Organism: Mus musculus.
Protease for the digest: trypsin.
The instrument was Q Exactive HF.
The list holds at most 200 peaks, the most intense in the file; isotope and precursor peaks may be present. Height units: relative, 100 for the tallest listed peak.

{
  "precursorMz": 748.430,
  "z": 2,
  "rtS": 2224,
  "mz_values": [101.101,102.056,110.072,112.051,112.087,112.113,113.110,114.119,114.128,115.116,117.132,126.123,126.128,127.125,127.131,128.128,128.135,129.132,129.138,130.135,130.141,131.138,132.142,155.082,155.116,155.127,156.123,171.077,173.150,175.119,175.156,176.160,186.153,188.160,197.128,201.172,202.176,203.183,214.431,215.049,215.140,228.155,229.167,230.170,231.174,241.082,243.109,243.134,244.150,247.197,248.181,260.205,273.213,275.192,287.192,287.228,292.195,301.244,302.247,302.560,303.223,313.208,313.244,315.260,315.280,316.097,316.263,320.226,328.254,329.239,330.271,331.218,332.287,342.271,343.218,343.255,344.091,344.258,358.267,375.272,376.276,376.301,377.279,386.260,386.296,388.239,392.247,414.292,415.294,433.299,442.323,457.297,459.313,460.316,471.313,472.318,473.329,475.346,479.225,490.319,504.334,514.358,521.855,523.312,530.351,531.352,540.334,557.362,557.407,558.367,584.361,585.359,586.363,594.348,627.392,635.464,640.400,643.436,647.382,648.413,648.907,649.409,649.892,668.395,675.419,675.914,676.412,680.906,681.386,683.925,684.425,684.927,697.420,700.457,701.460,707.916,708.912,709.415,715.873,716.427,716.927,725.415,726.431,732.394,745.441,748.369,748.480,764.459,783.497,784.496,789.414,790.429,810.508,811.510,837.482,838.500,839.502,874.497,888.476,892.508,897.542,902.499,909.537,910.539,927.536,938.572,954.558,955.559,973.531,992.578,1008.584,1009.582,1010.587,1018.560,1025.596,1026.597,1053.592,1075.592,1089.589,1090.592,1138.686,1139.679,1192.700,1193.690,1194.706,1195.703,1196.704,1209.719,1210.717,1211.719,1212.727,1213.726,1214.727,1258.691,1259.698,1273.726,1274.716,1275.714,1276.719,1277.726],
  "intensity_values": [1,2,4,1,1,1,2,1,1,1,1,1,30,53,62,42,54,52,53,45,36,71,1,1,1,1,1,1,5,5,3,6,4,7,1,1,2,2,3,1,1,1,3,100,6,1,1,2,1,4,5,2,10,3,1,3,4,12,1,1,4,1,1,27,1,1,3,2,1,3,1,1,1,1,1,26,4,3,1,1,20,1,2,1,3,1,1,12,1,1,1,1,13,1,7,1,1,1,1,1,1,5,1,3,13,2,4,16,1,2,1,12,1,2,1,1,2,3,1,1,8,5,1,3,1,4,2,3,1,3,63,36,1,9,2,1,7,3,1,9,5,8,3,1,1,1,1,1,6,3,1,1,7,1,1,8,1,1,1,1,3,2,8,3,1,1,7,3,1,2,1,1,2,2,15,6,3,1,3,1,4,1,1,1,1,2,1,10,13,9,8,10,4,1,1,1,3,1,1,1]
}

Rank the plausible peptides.
(tmt)-IAGNM(ox)GLAM(ox)K(tmt) 90%

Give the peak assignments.
126.123,reporter ion
126.128,reporter ion
127.125,reporter ion
127.131,reporter ion
128.128,reporter ion
128.135,reporter ion
129.132,reporter ion
129.138,reporter ion
130.135,reporter ion
130.141,reporter ion
131.138,reporter ion
132.142,reporter ion isotope
230.170,tag ion
231.174,tag ion isotope
315.260,a1+
316.263,a1+ isotope
343.255,b1+
344.258,b1+ isotope
358.267,y1-H2O+
376.276,y1+
377.279,y1+ isotope
386.296,a2+
414.292,b2+
415.294,b2+ isotope
459.313,y2-CH4SO+
460.316,y2-CH4SO+ isotope
471.313,b3+
472.318,b3+ isotope
523.312,y2+
530.351,y3-CH4SO+
531.352,y3-CH4SO+ isotope
557.362,a4+
558.367,a4+ isotope
585.359,b4+
586.363,b4+ isotope
594.348,y3+
643.436,y4-CH4SO+
668.395,b5-CH4SO+
700.457,y5-CH4SO+
701.460,y5-CH4SO+ isotope
716.427,prec-CH4SO++
716.927,prec-CH4SO++ isotope
725.415,b6-CH4SO+
732.394,b5+
764.459,y5+
789.414,b6+
838.500,b7-CH4SO+
839.502,b7-CH4SO+ isotope
874.497,a7+
902.499,b7+
909.537,b8-CH4SO+
910.539,b8-CH4SO+ isotope
973.531,b8+
1018.560,y8-CH4SO+
1089.589,y9-CH4SO+
1090.592,y9-CH4SO+ isotope

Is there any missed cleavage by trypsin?
Zero.

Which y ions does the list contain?
y1, y2, y3 and y5.